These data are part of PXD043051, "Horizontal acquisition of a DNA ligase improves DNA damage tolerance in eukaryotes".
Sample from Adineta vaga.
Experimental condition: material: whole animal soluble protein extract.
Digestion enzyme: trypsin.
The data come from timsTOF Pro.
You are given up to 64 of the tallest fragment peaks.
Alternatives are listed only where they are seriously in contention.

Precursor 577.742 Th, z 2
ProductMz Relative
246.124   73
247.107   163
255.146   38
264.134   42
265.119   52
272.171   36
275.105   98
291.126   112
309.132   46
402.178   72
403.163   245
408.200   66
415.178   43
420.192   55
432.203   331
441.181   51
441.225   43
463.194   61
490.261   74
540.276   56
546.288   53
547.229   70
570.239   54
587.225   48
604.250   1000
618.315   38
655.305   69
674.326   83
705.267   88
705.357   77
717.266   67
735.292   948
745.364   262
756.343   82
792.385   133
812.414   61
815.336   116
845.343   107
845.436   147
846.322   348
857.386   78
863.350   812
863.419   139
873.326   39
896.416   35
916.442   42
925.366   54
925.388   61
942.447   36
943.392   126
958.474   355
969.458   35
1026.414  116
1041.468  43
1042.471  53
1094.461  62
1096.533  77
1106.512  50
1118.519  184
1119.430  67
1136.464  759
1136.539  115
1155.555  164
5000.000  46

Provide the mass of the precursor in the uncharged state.
(m/z − 1.00728) × 2 = 1153.469 Da.

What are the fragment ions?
[(272.171, "y2 +PR"), (432.203, "y3 +C[Carbamidomethyl]"), (547.229, "y4 +D"), (604.250, "y5 +G"), (735.292, "y6 +M"), (863.350, "y7 +Q"), (1026.414, "y8 +Y"), (420.192, "b3 +QYQ"), (255.146, "y2-NH3"), (415.178, "y3-NH3"), (587.225, "y5-NH3"), (845.343, "y7-H2O"), (846.322, "y7-NH3"), (275.105, "b2-NH3"), (402.178, "b3-H2O"), (403.163, "b3-NH3"), (705.267, "b6-H2O"), (264.134, "a2")]

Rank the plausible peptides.
- QYQMGDC[Carbamidomethyl]PR [0.99]
Likely also present: GHNVAESPWR [z=2] - b3 309.132, b4 408.200, y5 674.326, y6 745.364, y8 958.474